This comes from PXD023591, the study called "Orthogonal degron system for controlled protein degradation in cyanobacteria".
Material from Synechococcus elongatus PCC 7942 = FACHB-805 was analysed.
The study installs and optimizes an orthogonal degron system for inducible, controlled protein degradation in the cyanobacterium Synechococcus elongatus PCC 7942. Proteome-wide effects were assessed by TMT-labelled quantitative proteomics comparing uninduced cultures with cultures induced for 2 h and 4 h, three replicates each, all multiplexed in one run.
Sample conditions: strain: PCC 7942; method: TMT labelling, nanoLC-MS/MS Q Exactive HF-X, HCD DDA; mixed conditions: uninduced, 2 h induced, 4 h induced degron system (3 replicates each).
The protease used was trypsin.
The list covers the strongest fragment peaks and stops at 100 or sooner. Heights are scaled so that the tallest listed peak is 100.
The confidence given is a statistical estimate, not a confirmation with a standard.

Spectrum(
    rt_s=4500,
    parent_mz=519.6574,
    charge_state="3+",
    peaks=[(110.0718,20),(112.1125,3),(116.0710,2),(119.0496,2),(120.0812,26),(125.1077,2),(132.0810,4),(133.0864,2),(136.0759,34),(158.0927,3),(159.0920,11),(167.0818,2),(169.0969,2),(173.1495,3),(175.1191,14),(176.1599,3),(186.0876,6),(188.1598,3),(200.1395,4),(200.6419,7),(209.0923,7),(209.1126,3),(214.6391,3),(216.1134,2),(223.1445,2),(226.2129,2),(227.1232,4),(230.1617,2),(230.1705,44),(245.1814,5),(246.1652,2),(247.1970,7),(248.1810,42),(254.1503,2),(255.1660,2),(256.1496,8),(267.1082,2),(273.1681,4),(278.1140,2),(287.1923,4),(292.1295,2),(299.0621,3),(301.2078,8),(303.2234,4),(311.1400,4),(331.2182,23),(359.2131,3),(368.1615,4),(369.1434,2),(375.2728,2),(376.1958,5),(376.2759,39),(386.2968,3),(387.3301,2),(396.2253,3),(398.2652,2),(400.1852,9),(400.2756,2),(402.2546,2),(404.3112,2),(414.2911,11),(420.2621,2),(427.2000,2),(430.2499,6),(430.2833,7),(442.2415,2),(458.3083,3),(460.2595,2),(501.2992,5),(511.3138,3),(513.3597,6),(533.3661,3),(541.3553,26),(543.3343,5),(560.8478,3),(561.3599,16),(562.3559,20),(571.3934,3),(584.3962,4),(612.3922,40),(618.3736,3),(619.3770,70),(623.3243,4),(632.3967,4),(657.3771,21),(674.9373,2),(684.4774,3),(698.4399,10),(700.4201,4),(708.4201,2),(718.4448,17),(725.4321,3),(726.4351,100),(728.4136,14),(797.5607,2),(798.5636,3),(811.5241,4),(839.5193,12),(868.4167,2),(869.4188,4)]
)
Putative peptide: [TMT6plex]-TPLANIVGWK[TMT6plex]
ID confidence: 0.99
Modified residues: a TMT 6/10/11-plex tag on the N-terminus and a TMT 6/10/11-plex tag on K10
Monoisotopic mass: 1555.9492 Da
Explained intensity: 51%
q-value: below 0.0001
Neutral mass: 1555.950 Da
Order taken from the database: P2-L3
Fragment ions: 376.2759 (y1), 562.3559 (y2), 619.3770 (y3), 718.4448 (y4), 331.2182 (b1), 541.3553 (b3), 612.3922 (b4), 726.4351 (b5), 839.5193 (b6), 273.1681 (y2-NH3 2+), 708.4201 (b5-H2O), 303.2234 (a1), 400.2756 (a2), 513.3597 (a3), 584.3962 (a4), 698.4399 (a5), 811.5241 (a6), 158.0927 (int. AN-CO), 186.0876 (int. AN), 396.2253 (int. PLAN), 159.0920 (Imm-W), 230.1705 (cleaved tag)